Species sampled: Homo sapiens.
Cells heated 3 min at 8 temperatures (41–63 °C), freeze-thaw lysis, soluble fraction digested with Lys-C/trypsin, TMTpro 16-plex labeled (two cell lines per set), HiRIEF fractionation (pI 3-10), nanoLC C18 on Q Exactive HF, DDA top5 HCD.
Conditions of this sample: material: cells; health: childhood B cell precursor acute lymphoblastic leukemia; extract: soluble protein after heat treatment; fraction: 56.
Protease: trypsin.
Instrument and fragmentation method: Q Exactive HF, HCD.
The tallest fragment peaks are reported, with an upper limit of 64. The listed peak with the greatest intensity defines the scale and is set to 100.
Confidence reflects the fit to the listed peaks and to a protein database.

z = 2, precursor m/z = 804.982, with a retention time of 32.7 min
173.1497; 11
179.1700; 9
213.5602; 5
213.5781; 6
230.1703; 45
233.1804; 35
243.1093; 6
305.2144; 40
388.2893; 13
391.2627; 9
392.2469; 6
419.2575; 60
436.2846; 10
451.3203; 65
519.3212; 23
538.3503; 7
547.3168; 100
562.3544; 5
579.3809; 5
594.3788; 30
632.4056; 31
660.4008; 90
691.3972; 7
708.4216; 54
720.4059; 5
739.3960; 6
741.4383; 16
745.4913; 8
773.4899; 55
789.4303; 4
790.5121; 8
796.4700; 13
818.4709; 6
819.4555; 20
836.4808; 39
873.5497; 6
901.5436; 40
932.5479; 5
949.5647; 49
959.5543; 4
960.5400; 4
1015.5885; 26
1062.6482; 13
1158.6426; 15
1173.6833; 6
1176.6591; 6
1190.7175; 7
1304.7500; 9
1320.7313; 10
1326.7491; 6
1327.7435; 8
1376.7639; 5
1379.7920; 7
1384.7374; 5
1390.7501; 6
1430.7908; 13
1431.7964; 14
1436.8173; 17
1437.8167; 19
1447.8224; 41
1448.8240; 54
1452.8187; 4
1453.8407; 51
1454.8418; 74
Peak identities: 451.3203 y1+ | 594.3788 y2+ | 708.4216 y3+ | 836.4808 y4+ | 949.5647 y5+ | 1062.6482 y6+ | 1190.7175 y7+ | 419.2575 b1+ | 547.3168 b2+ | 660.4008 b3+ | 773.4899 b4+ | 901.5436 b5+ | 1015.5885 b6+ | 1158.6426 b7+ | 691.3972 y3-NH3+ | 818.4709 y4-H2O+ | 819.4555 y4-NH3+ | 1173.6833 y7-NH3+ | 391.2627 a1+ | 519.3212 a2+ | 632.4056 a3+ | 745.4913 a4+ | 873.5497 a5+ | 796.4700 prec-NH3++ | 243.1093 int. QN | 305.2144 intact tag
Proposed peptide: (tmtpro)-NQILQNE(me)K(tmtpro) - probable, 90%
Modified residues: a TMTpro tag on the N-terminus, methylation on E7 and a TMTpro tag on K8; Molecular formula: C58[13C]14H123N15[15N]4O21; Theoretical neutral mass: 1607.9492 Da; Bond coverage: 7 of 7; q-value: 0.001; Protein match: Myosin-10 (MYH10, P35580); Species: Homo sapiens; Observed mass: 1607.949 Da